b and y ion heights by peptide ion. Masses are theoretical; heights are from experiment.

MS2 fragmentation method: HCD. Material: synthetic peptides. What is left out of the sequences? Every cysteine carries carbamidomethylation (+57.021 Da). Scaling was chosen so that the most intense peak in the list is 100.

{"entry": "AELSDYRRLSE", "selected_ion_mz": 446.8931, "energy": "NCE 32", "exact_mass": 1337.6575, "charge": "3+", "mzs": [148.0604,201.0870,235.0925,412.2247,469.7382,504.2776,513.2542,569.7962,634.3175], "intensities": [6,16,3,60,3,3,23,100,36], "ion": ["y1+","b2+","y2+","y6++","y7++","y4+","y8++","y9++","y10++"]}

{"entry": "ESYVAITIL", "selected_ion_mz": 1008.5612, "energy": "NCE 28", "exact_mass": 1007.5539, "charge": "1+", "mzs": [380.1452,479.2137,550.2507,663.3348,764.3825], "intensities": [46,37,100,22,39], "ion": ["b3+","b4+","b5+","b6+","b7+"]}

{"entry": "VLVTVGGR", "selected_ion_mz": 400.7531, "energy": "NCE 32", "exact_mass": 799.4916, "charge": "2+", "mzs": [175.1190,213.1598,232.1404,289.1619,312.2282,388.2303,413.2758,489.2780,588.3464,701.4304], "intensities": [11,48,2,13,2,23,1,70,100,15], "ion": ["y1+","b2+","y2+","y3+","b3+","y4+","b4+","y5+","y6+","y7+"]}

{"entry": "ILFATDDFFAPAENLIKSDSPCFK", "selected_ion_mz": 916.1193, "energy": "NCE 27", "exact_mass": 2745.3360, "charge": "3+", "mzs": [147.1128,227.1754,294.1812,374.2438,445.2809,454.2119,484.7289,546.3286,551.2646,638.2966,654.8345,661.3555,719.3558,753.3236,754.8743,776.3825,803.4007,838.9193,840.3557,912.4535,923.4509,968.4506,985.9877,1043.5011,1070.5193,1081.5347,1101.0146,1141.5564,1151.5385,1187.0570,1194.6188,1260.5912,1308.6616,1309.6464,1317.1333,1437.7042,1438.6890,1508.7413,1605.7941,1665.8159,1676.8312,1823.8997], "intensities": [3,85,4,42,12,2,3,5,16,27,3,3,3,4,1,4,100,69,19,64,4,19,38,28,3,10,46,3,63,46,2,51,7,5,2,4,2,1,32,2,9,2], "ion": ["y1+","b2+","y2+","b3+","b4+","y3+","y8++","b5+","y4+","y5+","y11++","b6+","y12++","y6+","y13++","b7+","y14++","y15++","y7+","y16++","b8+","y8+","y17++","y18++","b9+","y9+","y19++","b10+","y20++","y21++","y10+","y22++","y11+","b12+","y23++","y12+","b13+","y13+","y14+","b15+","y15+","y16+"]}

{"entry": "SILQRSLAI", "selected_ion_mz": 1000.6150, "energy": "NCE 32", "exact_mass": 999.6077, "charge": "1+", "mzs": [201.1234,314.2074,442.2660,559.3562,598.3671,685.3992,687.4148,798.4832,800.4988,869.5203], "intensities": [49,32,19,24,100,37,17,28,14,68], "ion": ["b2+","b3+","b4+","y5+","b5+","b6+","y6+","b7+","y7+","b8+"]}

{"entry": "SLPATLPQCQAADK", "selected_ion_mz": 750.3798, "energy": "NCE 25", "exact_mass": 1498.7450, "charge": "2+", "mzs": [147.1128,201.1234,369.2133,459.2109,470.2609,583.3450,650.3217,917.4146,1030.4987,1131.5463,1202.5834,1299.6361], "intensities": [2,3,2,3,3,3,100,50,8,8,3,7], "ion": ["y1+","b2+","b4+","y8++","b5+","b6+","y12++","y8+","y9+","y10+","y11+","y12+"]}

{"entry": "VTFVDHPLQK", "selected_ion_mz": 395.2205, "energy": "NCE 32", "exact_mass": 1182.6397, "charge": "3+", "mzs": [138.0893,147.1128,201.1234,243.1577,275.1714,311.6872,369.2007,388.2554,418.7349,485.3082,492.2691,542.7929,622.3671,737.3940,836.4625,983.5309], "intensities": [8,21,20,5,17,10,10,14,15,100,15,4,24,39,33,2], "ion": ["y2++","y1+","b2+","y4++","y2+","y5++","y6++","y3+","y7++","y4+","y8++","y9++","y5+","y6+","y7+","y8+"]}

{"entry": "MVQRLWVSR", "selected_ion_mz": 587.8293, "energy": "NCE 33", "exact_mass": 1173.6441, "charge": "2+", "mzs": [175.1190,231.1162,262.1510,314.6836,359.1747,361.2194,407.7233,408.7456,457.2575,472.7749,500.7735,515.2759,522.3091,547.2987,628.3599,660.3828,814.4393,816.4839,913.5076,944.5425,1000.5397], "intensities": [100,26,24,1,9,22,5,7,4,12,2,24,9,41,15,52,33,2,33,3,35], "ion": ["y1+","b2+","y2+","b5++","b3+","y3+","b6++","y6++","b7++","y7++","b8++","b4+","y8++","y4+","b5+","y5+","b6+","y6+","b7+","y7+","b8+"]}

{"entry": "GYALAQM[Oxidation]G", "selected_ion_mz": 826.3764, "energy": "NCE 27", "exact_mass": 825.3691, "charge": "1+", "mzs": [221.0921,223.0747,292.1292,351.1333,405.2133,422.1704,476.2504,535.2545,604.3090,606.2916,751.3444], "intensities": [3,32,31,100,25,86,40,52,56,34,57], "ion": ["b2+","y2+","b3+","y3+","b4+","y4+","b5+","y5+","b6+","y6+","b7+"]}

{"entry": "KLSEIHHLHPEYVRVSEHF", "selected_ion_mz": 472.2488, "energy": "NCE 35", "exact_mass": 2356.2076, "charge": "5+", "mzs": [166.0863,242.1863,303.1452,354.7056,365.8734,421.5436,423.2350,432.1878,437.2325,441.2386,458.2609,467.2299,479.7771,495.5930,518.7642,548.3065,550.6110,571.3450,583.2855,596.2972,631.8118,633.9919,677.0062,685.6972,700.3413,706.0168,708.4039,742.8859,756.8834,825.4128,845.4628,873.4577,893.9423,958.5469,1036.5210,1165.5636,1262.6165], "intensities": [100,8,29,3,2,95,13,3,4,15,8,16,5,8,38,12,23,6,46,25,66,10,3,3,19,20,11,13,6,13,6,3,4,6,8,2,10], "ion": ["y1+","b2+","y2+","b6++","b9+++","y10+++","b7++","y3+","y7++","b11+++","b4+","y11+++","b8++","b12+++","y8++","b9++","y13+++","b5+","y9++","y14+++","y10++","y15+++","y16+++","b17+++","y11++","y17+++","b6+","b12++","y12++","y13++","b7+","y7+","y14++","b8+","y8+","y9+","y10+"]}

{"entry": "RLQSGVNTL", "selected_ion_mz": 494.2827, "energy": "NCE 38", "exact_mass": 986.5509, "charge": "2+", "mzs": [132.1019,233.1496,270.1924,271.6559,347.1925,398.2510,428.7354,485.2831,542.3045,641.3729,755.4158,856.4636], "intensities": [28,27,8,1,1,16,3,14,100,70,79,7], "ion": ["y1+","y2+","b2+","b5++","y3+","b3+","b8++","b4+","b5+","b6+","b7+","b8+"]}

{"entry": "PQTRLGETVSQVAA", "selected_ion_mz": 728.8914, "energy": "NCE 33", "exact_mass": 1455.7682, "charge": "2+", "mzs": [161.0921,226.1186,260.1605,327.1663,391.7114,442.2352,475.2511,483.2674,491.7694,535.2855,596.3515,599.3148,648.8489,653.3729,782.4155,883.4632,982.5316,1069.5636,1197.6222,1231.6641,1296.6907], "intensities": [23,18,10,7,9,60,5,22,49,47,8,100,22,6,22,35,58,36,56,5,9], "ion": ["y2+","b2+","y3+","b3+","b7++","b8++","y5+","b4+","b9++","b10++","b5+","b11++","b12++","b6+","b7+","b8+","b9+","b10+","b11+","y12+","b12+"]}

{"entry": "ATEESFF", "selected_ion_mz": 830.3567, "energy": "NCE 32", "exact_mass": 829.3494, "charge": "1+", "mzs": [166.0863,173.0921,302.1347,313.1547,400.1867,431.1772,518.2093], "intensities": [43,83,60,100,12,57,50], "ion": ["y1+","b2+","b3+","y2+","y3+","b4+","b5+"]}

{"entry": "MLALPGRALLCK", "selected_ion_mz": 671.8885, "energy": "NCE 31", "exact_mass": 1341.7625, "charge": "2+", "mzs": [147.1128,245.1318,307.1435,316.1689,420.2275,429.2530,457.7657,514.3077,549.8262,606.3683,817.4713,914.5240,923.5495,1027.6082,1036.6335,1098.6453,1196.6642,1211.7292], "intensities": [13,39,15,77,4,6,19,8,12,7,4,100,5,11,11,25,5,3], "ion": ["y1+","b2+","y2+","b3+","y3+","b4+","y8++","y9++","y10++","y11++","y7+","y8+","b9+","y9+","b10+","y10+","b11+","y11+"]}